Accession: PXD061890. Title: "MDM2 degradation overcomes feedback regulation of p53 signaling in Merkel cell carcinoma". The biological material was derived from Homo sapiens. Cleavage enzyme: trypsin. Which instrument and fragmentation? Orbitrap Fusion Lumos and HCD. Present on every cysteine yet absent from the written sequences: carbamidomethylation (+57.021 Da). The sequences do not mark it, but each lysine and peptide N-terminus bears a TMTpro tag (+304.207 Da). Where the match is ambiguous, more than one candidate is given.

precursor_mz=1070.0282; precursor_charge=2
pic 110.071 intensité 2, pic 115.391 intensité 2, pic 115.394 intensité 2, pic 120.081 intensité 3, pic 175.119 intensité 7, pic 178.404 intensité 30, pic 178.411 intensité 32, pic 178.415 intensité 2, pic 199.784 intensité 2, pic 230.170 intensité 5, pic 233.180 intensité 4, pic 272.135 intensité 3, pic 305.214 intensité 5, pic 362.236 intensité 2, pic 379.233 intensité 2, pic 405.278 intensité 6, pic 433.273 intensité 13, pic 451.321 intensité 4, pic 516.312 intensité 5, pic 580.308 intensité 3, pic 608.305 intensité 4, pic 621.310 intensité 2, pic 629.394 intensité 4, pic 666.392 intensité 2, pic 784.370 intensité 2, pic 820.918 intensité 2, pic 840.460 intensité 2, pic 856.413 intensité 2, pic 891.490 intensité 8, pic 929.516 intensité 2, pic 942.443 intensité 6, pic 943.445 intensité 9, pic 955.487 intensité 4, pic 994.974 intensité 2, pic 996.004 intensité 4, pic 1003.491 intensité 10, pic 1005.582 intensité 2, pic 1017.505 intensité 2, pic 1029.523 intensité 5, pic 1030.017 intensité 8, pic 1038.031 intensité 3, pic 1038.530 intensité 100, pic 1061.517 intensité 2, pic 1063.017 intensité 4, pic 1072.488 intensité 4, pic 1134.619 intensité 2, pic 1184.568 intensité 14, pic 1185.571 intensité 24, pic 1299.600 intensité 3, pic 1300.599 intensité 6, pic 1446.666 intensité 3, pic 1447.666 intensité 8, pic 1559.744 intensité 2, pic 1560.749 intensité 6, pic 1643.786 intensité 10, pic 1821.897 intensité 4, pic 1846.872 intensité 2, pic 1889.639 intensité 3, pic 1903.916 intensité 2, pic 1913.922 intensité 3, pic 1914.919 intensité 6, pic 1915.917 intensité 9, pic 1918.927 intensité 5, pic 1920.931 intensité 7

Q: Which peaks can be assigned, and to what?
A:
y1 +R: 175.12
y5: 621.31
y6 +Y: 784.37
y8 +SA: 942.44
y10 +LE: 1184.57
y11 +D: 1299.60
y12 +F: 1446.67
y13 +L: 1559.74
b1 +Q: 433.27
b2 +M[Oxidation]: 580.31
b4 +LF: 840.46
b5 +D: 955.49
y2-NH3: 272.14
b2-CH4SO: 516.31
b3-CH4SO: 629.39
b5-CH4SO: 891.49
a1: 405.28
precursor-CH4SO 2+: 1038.03
precursor-NH3 2+: 1061.52
Imm-F: 120.08
intact tag: 305.21

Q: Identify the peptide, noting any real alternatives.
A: QM[Oxidation]LFDLESAYNAFNR (confidence 0.99)

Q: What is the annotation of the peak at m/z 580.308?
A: That's b2 at m/z 580.308, in other words the first 2 residues (QM), charge 1+.

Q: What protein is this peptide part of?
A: Vacuolar protein sorting-associated protein 28 homolog (VPS28, Q9UK41), residues 203 to 217.